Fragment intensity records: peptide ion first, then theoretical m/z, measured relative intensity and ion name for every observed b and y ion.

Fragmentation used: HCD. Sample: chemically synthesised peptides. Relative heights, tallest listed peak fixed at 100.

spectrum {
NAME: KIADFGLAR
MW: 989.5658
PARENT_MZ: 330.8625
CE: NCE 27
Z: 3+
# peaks
(175.119,38.0%) [y1]
(180.124,6.0%) [y3^2+]
(242.186,4.0%) [b2]
(246.156,100.0%) [y2]
(282.169,1.0%) [y5^2+]
(313.223,8.0%) [b3]
(359.240,52.0%) [y3]
(416.262,89.0%) [y4]
(428.250,73.0%) [b4]
(563.330,6.0%) [y5]
(575.319,7.0%) [b5]
(632.340,13.0%) [b6]
}

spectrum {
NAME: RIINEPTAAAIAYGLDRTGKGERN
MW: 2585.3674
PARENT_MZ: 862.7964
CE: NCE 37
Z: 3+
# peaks
(133.061,12.9%) [y1]
(270.192,6.5%) [b2]
(289.162,35.5%) [y2]
(362.211,9.7%) [b6^2+]
(383.277,9.7%) [b3]
(412.735,12.9%) [b7^2+]
(448.253,29.0%) [b8^2+]
(459.249,100.0%) [y8^2+]
(483.772,64.5%) [b9^2+]
(497.319,16.1%) [b4]
(516.763,6.5%) [y9^2+]
(519.291,38.7%) [b10^2+]
(575.833,9.7%) [b11^2+]
(601.815,9.7%) [y11^2+]
(626.362,80.7%) [b5]
(718.866,9.7%) [y13^2+]
(761.390,19.4%) [y7]
(824.462,25.8%) [b7]
(881.963,9.7%) [y17^2+]
(895.500,35.5%) [b8]
(917.491,6.5%) [y8]
(966.537,38.7%) [b9]
(981.014,45.2%) [y19^2+]
(1037.574,96.8%) [b10]
(1045.535,16.1%) [y20^2+]
(1056.582,9.7%) [b20^2+]
(1149.614,35.5%) [b22^2+]
(1159.098,25.8%) [y22^2+]
(1215.640,12.9%) [y23^2+]
(1221.695,19.4%) [b12]
(1669.891,19.4%) [b16]
}

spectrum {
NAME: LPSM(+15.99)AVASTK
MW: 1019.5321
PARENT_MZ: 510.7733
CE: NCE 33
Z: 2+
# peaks
(147.113,9.0%) [y1]
(211.144,6.0%) [b2]
(248.160,6.0%) [y2]
(298.176,2.0%) [b3]
(335.193,7.0%) [y3]
(362.189,1.0%) [y7^2+]
(405.705,3.0%) [y8^2+]
(406.230,11.0%) [y4]
(454.231,100.0%) [y9^2+]
(505.298,7.0%) [y5]
(516.249,1.0%) [b5]
(576.335,13.0%) [y6]
(615.317,1.0%) [b6]
(686.354,1.0%) [b7]
(723.371,8.0%) [y7]
(810.403,25.0%) [y8]
(907.455,8.0%) [y9]
}

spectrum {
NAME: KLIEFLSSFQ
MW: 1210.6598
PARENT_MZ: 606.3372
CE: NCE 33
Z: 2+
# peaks
(147.076,100.0%) [y1]
(242.186,4.0%) [b2]
(294.145,36.0%) [y2]
(355.270,10.0%) [b3]
(372.736,1.0%) [b6^2+]
(381.177,3.0%) [y3]
(416.252,1.0%) [b7^2+]
(468.209,4.0%) [y4]
(484.313,5.0%) [b4]
(581.293,7.0%) [y5]
(631.381,13.0%) [b5]
(728.361,2.0%) [y6]
(744.465,10.0%) [b6]
(831.497,6.0%) [b7]
(918.529,16.0%) [b8]
(1065.598,11.0%) [b9]
}

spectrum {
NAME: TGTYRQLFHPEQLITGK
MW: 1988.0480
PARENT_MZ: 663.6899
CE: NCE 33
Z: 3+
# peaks
(147.113,60.0%) [y1]
(159.076,8.0%) [b2]
(204.134,68.0%) [y2]
(305.182,63.0%) [y3]
(354.177,3.0%) [b6^2+]
(410.719,5.0%) [b7^2+]
(418.266,16.0%) [y4]
(443.256,42.0%) [y8^2+]
(511.785,10.0%) [y9^2+]
(531.350,6.0%) [y5]
(552.783,32.0%) [b9^2+]
(579.289,5.0%) [b5]
(601.309,5.0%) [b10^2+]
(659.409,17.0%) [y6]
(665.831,29.0%) [b11^2+]
(707.347,11.0%) [b6]
(729.860,100.0%) [b12^2+]
(786.402,70.0%) [b13^2+]
(788.451,16.0%) [y7]
(820.431,28.0%) [b7]
(842.944,18.0%) [b14^2+]
(885.504,75.0%) [y8]
(893.468,5.0%) [b15^2+]
(921.979,5.0%) [b16^2+]
(967.500,78.0%) [b8]
(1022.563,6.0%) [y9]
(1104.558,68.0%) [b9]
}

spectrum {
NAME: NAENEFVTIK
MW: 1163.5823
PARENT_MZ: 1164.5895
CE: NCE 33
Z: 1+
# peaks
(147.113,18.0%) [y1]
(186.087,24.0%) [b2]
(260.197,13.0%) [y2]
(315.130,32.0%) [b3]
(361.245,50.0%) [y3]
(429.173,25.0%) [b4]
(460.313,49.0%) [y4]
(558.215,100.0%) [b5]
(607.381,35.0%) [y5]
(705.284,42.0%) [b6]
(736.424,14.0%) [y6]
(804.352,20.0%) [b7]
(850.467,15.0%) [y7]
(905.400,12.0%) [b8]
(979.509,6.0%) [y8]
}

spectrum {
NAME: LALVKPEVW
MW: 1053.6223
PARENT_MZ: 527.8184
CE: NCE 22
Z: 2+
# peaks
(185.128,75.0%) [b2]
(205.097,65.0%) [y1]
(298.213,31.0%) [b3]
(304.166,11.0%) [y2]
(397.281,18.0%) [b4]
(425.773,3.0%) [b8^2+]
(435.758,42.0%) [y7^2+]
(471.276,3.0%) [y8^2+]
(530.261,13.0%) [y4]
(658.356,44.0%) [y5]
(751.471,12.0%) [b7]
(757.424,59.0%) [y6]
(850.540,79.0%) [b8]
(870.508,100.0%) [y7]
(941.545,27.0%) [y8]
}